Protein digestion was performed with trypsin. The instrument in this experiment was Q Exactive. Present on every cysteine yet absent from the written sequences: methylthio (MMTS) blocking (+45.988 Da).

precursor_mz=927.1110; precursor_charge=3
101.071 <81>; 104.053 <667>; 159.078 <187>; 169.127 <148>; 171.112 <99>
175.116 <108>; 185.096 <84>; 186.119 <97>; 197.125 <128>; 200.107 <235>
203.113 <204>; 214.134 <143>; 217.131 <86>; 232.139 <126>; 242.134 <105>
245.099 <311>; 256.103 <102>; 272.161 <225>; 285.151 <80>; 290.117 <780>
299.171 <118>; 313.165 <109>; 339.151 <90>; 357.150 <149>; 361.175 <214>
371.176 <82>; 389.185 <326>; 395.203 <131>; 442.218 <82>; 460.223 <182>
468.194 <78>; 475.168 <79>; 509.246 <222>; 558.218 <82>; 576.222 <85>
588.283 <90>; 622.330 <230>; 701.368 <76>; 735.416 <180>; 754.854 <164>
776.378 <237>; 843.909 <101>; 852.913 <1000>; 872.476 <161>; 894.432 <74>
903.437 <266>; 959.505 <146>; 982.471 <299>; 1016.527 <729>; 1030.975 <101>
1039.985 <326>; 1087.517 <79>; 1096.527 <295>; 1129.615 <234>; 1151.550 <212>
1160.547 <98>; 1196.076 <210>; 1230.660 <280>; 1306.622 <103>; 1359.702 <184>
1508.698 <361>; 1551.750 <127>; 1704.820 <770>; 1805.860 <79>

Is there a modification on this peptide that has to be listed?
No, nothing to report.

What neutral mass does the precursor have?
Multiplying (m/z − 1.00728) by 3 gives a neutral mass of 2778.311 Da.

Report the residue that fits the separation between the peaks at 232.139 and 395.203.
Taking the difference yields 163.064, in agreement with tyrosine (Y), residue mass 163.063.

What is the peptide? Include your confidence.
SAMVAQLDGTTPVCETIGSHLLNYGR
Conf.: 0.99

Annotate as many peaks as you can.
y15++ 852.913, b3 290.117, y15 1704.820, y9 1016.527, Imm-M 104.053, y13 1508.698, b4 389.185, y19++ 1039.985, y18++ 982.471, y20++ 1096.527, y11 1230.660, y16++ 903.437, y10 1129.615, y5 622.330, internal-TIG 272.161, y4 509.246, y21-H2O++ 1151.550, y22++ 1196.076, b2 159.078, y12 1359.702, b5 460.223, y6 735.416, y13++ 754.854, y7 872.476, y8 959.505, y3 395.203, y2 232.139, internal-VAQ 299.171, y15-H2O++ 843.909, y19-H2O++ 1030.975, internal-VA 171.112, y21++ 1160.547, b6 588.283, b4-H2O 371.176, Imm-Q 101.071, y20-H2O++ 1087.517, internal-PVCE 475.168, y16 1805.860, b7 701.368, y16-H2O++ 894.432

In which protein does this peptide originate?
Cytochrome b-c1 complex subunit 1, mitochondrial (UQCRC1, A0A8V1A3B4), residues 424 to 449; it is shared, with other genes numbering 1.

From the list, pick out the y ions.
y2, y3, y4, y5, y6, y7, y8, y9, y10, y11, y12, y13, y15, y16, y18, y19, y20, y21 and y22.